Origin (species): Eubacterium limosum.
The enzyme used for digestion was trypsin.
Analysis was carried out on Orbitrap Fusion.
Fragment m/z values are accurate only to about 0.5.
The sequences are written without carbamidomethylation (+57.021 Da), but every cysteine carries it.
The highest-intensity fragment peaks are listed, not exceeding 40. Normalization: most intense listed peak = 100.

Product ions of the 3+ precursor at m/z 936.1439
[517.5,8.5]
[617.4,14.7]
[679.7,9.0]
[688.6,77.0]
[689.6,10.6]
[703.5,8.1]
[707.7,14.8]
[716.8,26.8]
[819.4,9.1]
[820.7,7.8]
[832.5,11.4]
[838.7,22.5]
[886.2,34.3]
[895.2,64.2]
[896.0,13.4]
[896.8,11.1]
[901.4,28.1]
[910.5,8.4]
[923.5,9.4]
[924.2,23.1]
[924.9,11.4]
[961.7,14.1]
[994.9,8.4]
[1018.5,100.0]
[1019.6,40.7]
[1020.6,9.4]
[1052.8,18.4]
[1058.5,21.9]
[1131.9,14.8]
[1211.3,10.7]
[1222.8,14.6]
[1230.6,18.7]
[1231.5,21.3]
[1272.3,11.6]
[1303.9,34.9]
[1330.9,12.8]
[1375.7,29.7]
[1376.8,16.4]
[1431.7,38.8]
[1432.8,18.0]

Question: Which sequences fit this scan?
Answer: TVGQGTFKPLEGTDPFIGEEGEVATVK [99%]

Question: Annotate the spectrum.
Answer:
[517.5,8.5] [y5]
[617.4,14.7] [?]
[679.7,9.0] [?]
[688.6,77.0] [y13^2]
[689.6,10.6] [?]
[703.5,8.1] [y7]
[707.7,14.8] [?]
[716.8,26.8] [b14^2]
[819.4,9.1] [b8]
[820.7,7.8] [?]
[832.5,11.4] [y8]
[838.7,22.5] [b16^2]
[886.2,34.3] [b17-H2O^2]
[895.2,64.2] [b17^2]
[896.0,13.4] [?]
[896.8,11.1] [?]
[901.4,28.1] [?]
[910.5,8.4] [?]
[923.5,9.4] [b18^2]
[924.2,23.1] [?]
[924.9,11.4] [?]
[961.7,14.1] [?]
[994.9,8.4] [y19^2]
[1018.5,100.0] [y10]
[1019.6,40.7] [y10+i]
[1020.6,9.4] [?]
[1052.8,18.4] [b20^2]
[1058.5,21.9] [y20^2]
[1131.9,14.8] [?]
[1211.3,10.7] [y23^2]
[1222.8,14.6] [?]
[1230.6,18.7] [b24^2]
[1231.5,21.3] [?]
[1272.3,11.6] [b25-H2O^2]
[1303.9,34.9] [y25^2]
[1330.9,12.8] [b26^2]
[1375.7,29.7] [y13]
[1376.8,16.4] [y13+i]
[1431.7,38.8] [b14]
[1432.8,18.0] [b14+i]